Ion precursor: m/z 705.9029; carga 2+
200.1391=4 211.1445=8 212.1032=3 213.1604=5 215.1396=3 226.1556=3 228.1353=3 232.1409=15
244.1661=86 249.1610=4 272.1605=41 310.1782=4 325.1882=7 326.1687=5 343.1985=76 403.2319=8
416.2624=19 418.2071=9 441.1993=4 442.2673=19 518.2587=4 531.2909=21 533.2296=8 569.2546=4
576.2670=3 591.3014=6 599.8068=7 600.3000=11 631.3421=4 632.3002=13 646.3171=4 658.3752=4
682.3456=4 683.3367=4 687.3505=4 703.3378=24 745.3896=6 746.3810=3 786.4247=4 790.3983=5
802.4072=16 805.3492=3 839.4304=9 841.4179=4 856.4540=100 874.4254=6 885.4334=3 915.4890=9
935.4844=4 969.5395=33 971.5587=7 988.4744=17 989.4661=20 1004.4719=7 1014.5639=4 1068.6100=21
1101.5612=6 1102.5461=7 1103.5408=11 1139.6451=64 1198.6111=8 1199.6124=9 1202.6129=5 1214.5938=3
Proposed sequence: [+57.0215]-TIAVIPLDDQIR, low
Measured neutral mass: 1409.791 Da
Explained peaks:
200.1391=4[n/a] 211.1445=8[int IP] 212.1032=3[n/a] 213.1604=5[int VI] 215.1396=3[n/a] 226.1556=3[n/a] 228.1353=3[n/a] 232.1409=15[n/a]
244.1661=86[a2] 249.1610=4[n/a] 272.1605=41[b2] 310.1782=4[n/a] 325.1882=7[b3-H2O] 326.1687=5[n/a] 343.1985=76[b3] 403.2319=8[n/a]
416.2624=19[y3] 418.2071=9[n/a] 441.1993=4[int PLDD] 442.2673=19[b4] 518.2587=4[n/a] 531.2909=21[y4] 533.2296=8[n/a] 569.2546=4[int PLDDQ]
576.2670=3[n/a] 591.3014=6[n/a] 599.8068=7[n/a] 600.3000=11[n/a] 631.3421=4[n/a] 632.3002=13[n/a] 646.3171=4[y5] 658.3752=4[n/a]
682.3456=4[int PLDDQI] 683.3367=4[n/a] 687.3505=4[n/a] 703.3378=24[n/a] 745.3896=6[n/a] 746.3810=3[n/a] 786.4247=4[n/a] 790.3983=5[n/a]
802.4072=16[n/a] 805.3492=3[n/a] 839.4304=9[y7-NH3] 841.4179=4[n/a] 856.4540=100[y7] 874.4254=6[n/a] 885.4334=3[n/a] 915.4890=9[n/a]
935.4844=4[n/a] 969.5395=33[y8] 971.5587=7[n/a] 988.4744=17[n/a] 989.4661=20[n/a] 1004.4719=7[n/a] 1014.5639=4[n/a] 1068.6100=21[y9]
1101.5612=6[n/a] 1102.5461=7[n/a] 1103.5408=11[n/a] 1139.6451=64[y10] 1198.6111=8[n/a] 1199.6124=9[n/a] 1202.6129=5[n/a] 1214.5938=3[n/a]

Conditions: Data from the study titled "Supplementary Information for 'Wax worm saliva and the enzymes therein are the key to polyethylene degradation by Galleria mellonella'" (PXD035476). The origin of the sample is Galleria mellonella. The study asks whether wax worm (Galleria mellonella larva) saliva and its enzymes oxidize and depolymerize polyethylene. Saliva proteins were profiled by shotgun proteomics, and fractions from size exclusion and ion exchange chromatography were analysed to narrow down candidate oxidases. Sample conditions: material: saliva; time: larva; medium: beeswax. Cleaved with trypsin. Measured on Q Exactive HF.